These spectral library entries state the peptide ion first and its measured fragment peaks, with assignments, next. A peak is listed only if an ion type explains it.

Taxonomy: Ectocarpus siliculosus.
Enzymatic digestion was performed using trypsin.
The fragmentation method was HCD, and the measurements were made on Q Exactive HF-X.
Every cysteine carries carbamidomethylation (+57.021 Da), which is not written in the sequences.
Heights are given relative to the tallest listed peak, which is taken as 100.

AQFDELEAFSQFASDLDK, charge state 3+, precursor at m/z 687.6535
m/z:147.113, relInt:12, ion:y1+
m/z:183.077, relInt:26, ion:b2-NH3+
m/z:191.119, relInt:18, ion:int(AF-CO)
m/z:200.103, relInt:60, ion:b2+
m/z:216.099, relInt:35, ion:int(SQ)
m/z:219.113, relInt:16, ion:int(AF)
m/z:243.135, relInt:17, ion:int(EL)
m/z:245.077, relInt:21, ion:int(DE)
m/z:262.141, relInt:28, ion:y2+
m/z:263.103, relInt:19, ion:int(FD)
m/z:358.162, relInt:11, ion:int(DEL)
m/z:375.224, relInt:24, ion:y3+
m/z:392.144, relInt:22, ion:int(FDE)
m/z:490.251, relInt:19, ion:y4+
m/z:577.281, relInt:45, ion:y5+
m/z:591.238, relInt:17, ion:b5+
m/z:648.320, relInt:96, ion:y6+
m/z:795.388, relInt:100, ion:y7+
m/z:816.349, relInt:11, ion:b7-NH3+
m/z:833.365, relInt:23, ion:b7+
m/z:904.406, relInt:34, ion:b8+
m/z:906.420, relInt:35, ion:y8-NH3+
m/z:923.438, relInt:20, ion:y8+
m/z:1010.477, relInt:68, ion:y9+
m/z:1228.573, relInt:21, ion:y11+
P(correct): 99%

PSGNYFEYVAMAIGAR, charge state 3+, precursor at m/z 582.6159
m/z:136.076, relInt:100, ion:imm. Y
m/z:175.119, relInt:27, ion:y1+
m/z:286.151, relInt:10, ion:y3-NH3+
m/z:303.178, relInt:24, ion:y3+
m/z:416.261, relInt:25, ion:y4+
m/z:487.298, relInt:49, ion:y5+
m/z:519.219, relInt:12, ion:b5+
m/z:618.337, relInt:36, ion:y6+
m/z:689.375, relInt:74, ion:y7+
m/z:778.303, relInt:14, ion:b7-NH3+
m/z:788.445, relInt:13, ion:y8+
m/z:795.328, relInt:30, ion:b7+
m/z:958.394, relInt:19, ion:b8+
m/z:1128.507, relInt:10, ion:b10+
P(correct): 99%